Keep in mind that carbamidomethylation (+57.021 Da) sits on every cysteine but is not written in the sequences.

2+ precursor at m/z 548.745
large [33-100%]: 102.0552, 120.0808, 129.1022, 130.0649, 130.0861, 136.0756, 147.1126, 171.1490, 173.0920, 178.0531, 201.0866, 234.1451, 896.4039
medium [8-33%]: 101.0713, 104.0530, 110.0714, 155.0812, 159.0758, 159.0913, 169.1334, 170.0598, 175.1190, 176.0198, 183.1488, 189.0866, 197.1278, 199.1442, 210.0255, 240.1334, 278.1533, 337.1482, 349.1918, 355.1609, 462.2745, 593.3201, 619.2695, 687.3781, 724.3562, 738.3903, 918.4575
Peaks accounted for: 147.1126 [y1 +K], 278.1533 [y2 +M], 349.1918 [y3 +A], 462.2745 [y4 +L], 593.3201 [y5 +M], 724.3562 [y6 +M], 896.4039 [y8 +GD], 201.0866 [b2 +AE], 129.1022 [y1-H2O], 130.0861 [y1-NH3], 173.0920 [a2], 102.0552 [E immonium], 104.0530 [M immonium]
Top hit: AEGDMMLAMK (high)
Formula: C44H77N11O15S3
Backbone bonds with an ion: 7 of 9
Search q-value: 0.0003
Observed mass: 1095.475 Da

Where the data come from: Enzymatic digestion was performed using trypsin. The peak lists were processed by MaxQuant, which moves fragments of known charge to their 1+ m/z.